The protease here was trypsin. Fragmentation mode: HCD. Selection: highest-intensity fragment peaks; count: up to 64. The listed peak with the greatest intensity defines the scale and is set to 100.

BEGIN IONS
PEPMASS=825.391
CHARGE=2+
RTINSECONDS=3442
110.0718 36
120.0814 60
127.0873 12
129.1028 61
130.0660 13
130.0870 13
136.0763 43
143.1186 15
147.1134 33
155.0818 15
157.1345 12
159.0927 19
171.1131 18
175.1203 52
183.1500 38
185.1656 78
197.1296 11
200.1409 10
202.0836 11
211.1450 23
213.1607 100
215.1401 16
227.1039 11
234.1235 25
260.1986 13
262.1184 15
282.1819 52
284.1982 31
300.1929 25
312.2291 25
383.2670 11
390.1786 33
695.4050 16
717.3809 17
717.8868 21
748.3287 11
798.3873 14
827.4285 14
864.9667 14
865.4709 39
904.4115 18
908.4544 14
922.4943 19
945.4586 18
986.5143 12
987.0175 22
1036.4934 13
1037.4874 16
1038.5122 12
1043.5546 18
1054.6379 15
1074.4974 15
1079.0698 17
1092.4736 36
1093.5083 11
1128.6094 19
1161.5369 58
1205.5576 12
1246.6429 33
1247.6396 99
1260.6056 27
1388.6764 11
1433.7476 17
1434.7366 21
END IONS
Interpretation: NFQVSEFANQFYR
Est. probability: 0.99
PTMs: none
Elemental formula: C76H104N20O22
Share of listed intensity explained: 24%
Bonds covered: 8 of 12
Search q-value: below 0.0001
Neutral mass: 1648.767 Da
Ion assignments:
  120.08 imm F
  1161.54 y9
  175.12 y1
  136.08 imm Y
  390.18 b3
  1260.61 y10
  234.12 a2
  945.46 y7
  1037.49 b9
  262.12 b2
  1074.50 y8
  798.39 y6
  1388.68 y11